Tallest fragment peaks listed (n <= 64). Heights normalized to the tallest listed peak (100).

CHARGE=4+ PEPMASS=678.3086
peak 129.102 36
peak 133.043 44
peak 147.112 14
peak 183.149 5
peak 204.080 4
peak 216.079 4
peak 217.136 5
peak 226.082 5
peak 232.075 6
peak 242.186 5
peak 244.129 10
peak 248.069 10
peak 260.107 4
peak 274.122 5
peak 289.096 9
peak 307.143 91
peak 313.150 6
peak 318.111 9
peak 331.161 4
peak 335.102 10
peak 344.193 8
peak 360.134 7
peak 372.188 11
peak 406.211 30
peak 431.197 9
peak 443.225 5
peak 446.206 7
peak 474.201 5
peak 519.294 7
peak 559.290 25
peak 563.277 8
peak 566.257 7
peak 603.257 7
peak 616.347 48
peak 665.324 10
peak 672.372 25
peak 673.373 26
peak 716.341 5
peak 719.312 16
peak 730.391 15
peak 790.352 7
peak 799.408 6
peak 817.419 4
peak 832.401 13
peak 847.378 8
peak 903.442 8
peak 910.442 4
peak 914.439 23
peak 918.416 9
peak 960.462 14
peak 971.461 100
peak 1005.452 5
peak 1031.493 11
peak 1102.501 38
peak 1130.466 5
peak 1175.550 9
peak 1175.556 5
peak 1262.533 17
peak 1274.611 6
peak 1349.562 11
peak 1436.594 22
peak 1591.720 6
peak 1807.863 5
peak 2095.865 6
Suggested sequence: IKDAMIC(+57.02)AGASGVSSC(+57.02)MGDS(-18.01)GGPLVC(+57.02)K 65%; alternatively IKDAMIC(+57.02)AGASGVSSC(+57.02)MGD(-18.01)SGGPLVC(+57.02)K 25%
Positional isomers that this scan does not fully resolve.
Neutral mass: 2709.205 Da
Assignments for the first candidate:
- 129.102: y1-H2O
- 133.043: immonium C(cam)
- 147.112: y1
- 204.080: int(C(+57.02)A-CO)
- 232.075: int(C(+57.02)A)
- 242.186: b2
- 244.129: int(KD)
- 248.069: int(SC(+57.02))
- 260.107: int(VC(+57.02))
- 274.122: int(IC(+57.02))
- 289.096: int(C(+57.02)AG)
- 307.143: y2
- 318.111: int(DAM)
- 331.161: int(SGVS)
- 335.102: int(SSC(+57.02))
- 360.134: int(C(+57.02)AGA)
- 406.211: y3
- 431.197: int(DAMI)
- 446.206: int(KDAM)
- 519.294: y4
- 559.290: b5
- 616.347: y5
- 672.372: b6
- 673.373: y6
- 730.391: y7
- 799.408: y8
- 832.401: b7
- 903.442: b8
- 914.439: y9
- 960.462: b9
- 971.461: y10
- 1031.493: b10
- 1102.501: y11
- 1175.556: b12
- 1262.533: y12
- 1274.611: b13
- 1349.562: y13
- 1436.594: y14

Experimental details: Protein digestion was performed with trypsin. Fragmentation was done with HCD.